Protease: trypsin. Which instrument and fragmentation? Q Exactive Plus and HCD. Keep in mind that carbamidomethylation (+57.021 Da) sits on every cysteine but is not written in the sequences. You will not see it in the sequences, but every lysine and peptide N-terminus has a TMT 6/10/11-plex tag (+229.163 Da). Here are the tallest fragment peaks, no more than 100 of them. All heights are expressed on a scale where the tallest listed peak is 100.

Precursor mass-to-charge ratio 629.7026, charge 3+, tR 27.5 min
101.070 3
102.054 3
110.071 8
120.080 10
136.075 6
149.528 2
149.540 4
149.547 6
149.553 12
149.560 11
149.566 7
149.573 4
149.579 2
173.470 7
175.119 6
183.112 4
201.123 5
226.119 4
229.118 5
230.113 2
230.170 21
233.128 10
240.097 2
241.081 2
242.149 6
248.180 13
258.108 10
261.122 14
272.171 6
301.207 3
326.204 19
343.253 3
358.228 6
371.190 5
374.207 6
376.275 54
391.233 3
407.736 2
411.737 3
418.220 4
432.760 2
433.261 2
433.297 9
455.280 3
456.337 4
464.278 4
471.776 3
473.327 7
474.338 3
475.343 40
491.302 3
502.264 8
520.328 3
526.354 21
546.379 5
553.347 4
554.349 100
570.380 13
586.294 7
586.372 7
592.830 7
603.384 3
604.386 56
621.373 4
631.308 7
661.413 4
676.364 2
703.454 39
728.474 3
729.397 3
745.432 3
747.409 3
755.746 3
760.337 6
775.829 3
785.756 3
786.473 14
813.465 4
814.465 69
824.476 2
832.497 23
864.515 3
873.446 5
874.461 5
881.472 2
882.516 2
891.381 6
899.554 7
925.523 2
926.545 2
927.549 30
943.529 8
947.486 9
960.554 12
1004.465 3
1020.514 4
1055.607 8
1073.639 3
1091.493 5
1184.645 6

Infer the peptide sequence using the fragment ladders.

With m/z 629.7026 and charge 3+, the precursor has a neutral mass of 1886.086 Da.

y series | from C-terminus | start H2O + H+ (19.018):
y1 376.275: +357.257 = K(+229.16)
y2 475.343: +99.068 = V
y3 604.386: +129.043 = E
y4 703.454: +99.068 = V
y5 832.497: +129.043 = E
y6 960.554: +128.057 = Q
y7 1073.639: +113.085 = L/I
End of the y ladder to MH+: 813.45 = an unread stretch

The b series goes from the N-terminus, and its starting value is a proton (1.007):
b1 301.207: +300.200 = A with the terminal +229.16
b2 358.228: +57.021 = G
b3 455.280: +97.052 = P
b4 554.349: +99.069 = V
b6 814.465: +260.116 = possibly L/I + M(+15.99), or P + Y (order not shown)
b7 927.549: +113.084 = L/I
b8 1055.607: +128.058 = Q
b9 1184.645: +129.038 = E

The steps fix AGPV(260.116 Da)LQEVEVK, where a mass stands for residues that they leave open. Leu and Ile weigh the same, so both are written L.

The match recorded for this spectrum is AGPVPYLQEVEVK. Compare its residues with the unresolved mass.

The gap of 260.116 is PY, calculated 260.116.
Total: 1886.092 Da calculated, 1886.086 Da from the precursor.

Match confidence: 0.99
Explained peaks: 376.275 -> y1 | 475.343 -> y2 | 604.386 -> y3 | 703.454 -> y4 | 832.497 -> y5 | 960.554 -> y6 | 1073.639 -> y7 | 301.207 -> b1 | 358.228 -> b2 | 455.280 -> b3 | 554.349 -> b4 | 814.465 -> b6 | 927.549 -> b7 | 1055.607 -> b8 | 1184.645 -> b9 | 586.372 -> y3-H2O | 943.529 -> y6-NH3 | 471.776 -> y6-H2O(2+) | 526.354 -> a4 | 786.473 -> a6 | 899.554 -> a7 | 201.123 -> int. EV-CO | 229.118 -> int. EV | 230.113 -> int. QE-CO | 233.128 -> int. PY-CO | 240.097 -> int. QE-H2O | 242.149 -> int. LQ | 258.108 -> int. QE | 261.122 -> int. PY | 371.190 -> int. LQE | 374.207 -> int. PYL | 502.264 -> int. PYLQ | 631.308 -> int. PYLQE | 101.070 -> Imm-Q | 102.054 -> Imm-E | 136.075 -> Imm-Y | 230.170 -> cleaved tag